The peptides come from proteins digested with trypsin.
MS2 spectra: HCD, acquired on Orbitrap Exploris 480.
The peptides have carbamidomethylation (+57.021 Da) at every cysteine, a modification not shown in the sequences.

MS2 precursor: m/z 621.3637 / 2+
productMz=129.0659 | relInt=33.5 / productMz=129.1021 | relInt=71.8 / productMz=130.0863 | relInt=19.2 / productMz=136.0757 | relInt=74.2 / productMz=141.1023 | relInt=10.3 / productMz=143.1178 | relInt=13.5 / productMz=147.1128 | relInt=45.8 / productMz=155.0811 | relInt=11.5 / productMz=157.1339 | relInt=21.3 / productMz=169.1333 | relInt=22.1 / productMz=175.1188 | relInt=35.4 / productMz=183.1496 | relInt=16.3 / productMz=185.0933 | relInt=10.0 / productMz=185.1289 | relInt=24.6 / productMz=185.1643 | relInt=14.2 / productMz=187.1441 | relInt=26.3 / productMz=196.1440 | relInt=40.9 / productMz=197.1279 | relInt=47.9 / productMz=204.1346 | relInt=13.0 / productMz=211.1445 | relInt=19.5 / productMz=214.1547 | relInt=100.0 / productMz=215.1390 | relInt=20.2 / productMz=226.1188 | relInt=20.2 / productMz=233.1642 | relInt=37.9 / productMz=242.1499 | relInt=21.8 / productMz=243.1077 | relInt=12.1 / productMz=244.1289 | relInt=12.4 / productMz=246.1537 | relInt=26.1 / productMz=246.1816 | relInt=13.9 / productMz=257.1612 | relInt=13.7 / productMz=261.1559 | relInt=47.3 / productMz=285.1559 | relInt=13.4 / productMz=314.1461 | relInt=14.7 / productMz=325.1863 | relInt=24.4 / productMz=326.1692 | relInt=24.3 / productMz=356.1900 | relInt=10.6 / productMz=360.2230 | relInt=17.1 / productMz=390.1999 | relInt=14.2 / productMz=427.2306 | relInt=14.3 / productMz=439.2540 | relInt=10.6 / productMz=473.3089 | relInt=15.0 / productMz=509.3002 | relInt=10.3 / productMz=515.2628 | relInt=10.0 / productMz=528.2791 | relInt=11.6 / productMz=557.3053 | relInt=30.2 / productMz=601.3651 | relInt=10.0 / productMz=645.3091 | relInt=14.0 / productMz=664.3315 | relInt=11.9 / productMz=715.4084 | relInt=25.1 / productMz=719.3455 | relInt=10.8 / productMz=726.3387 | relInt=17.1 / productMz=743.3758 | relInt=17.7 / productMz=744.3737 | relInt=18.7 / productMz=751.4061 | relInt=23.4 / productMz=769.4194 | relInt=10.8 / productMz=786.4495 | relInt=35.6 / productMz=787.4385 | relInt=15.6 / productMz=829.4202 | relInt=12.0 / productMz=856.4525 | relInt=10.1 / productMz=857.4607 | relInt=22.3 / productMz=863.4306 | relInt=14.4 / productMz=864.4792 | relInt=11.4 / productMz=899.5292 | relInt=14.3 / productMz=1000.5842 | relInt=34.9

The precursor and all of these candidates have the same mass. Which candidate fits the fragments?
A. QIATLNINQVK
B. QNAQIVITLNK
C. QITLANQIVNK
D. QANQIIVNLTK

(C)

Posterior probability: 99%
Ions assigned: 129.1021 -> y1-H2O, 130.0863 -> y1-NH3, 147.1128 -> y1, 214.1547 -> a2, 242.1499 -> b2, 244.1289 -> y2-NH3, 261.1559 -> y2, 314.1461 -> int(ANQ), 325.1863 -> b3-H2O, 326.1692 -> b3-NH3, 356.1900 -> int(NQI), 360.2230 -> y3, 427.2306 -> int(LANQ), 439.2540 -> b4-NH3, 473.3089 -> y4, 601.3651 -> y5, 715.4084 -> y6, 751.4061 -> b7-H2O, 769.4194 -> b7, 786.4495 -> y7, 899.5292 -> y8, 1000.5842 -> y9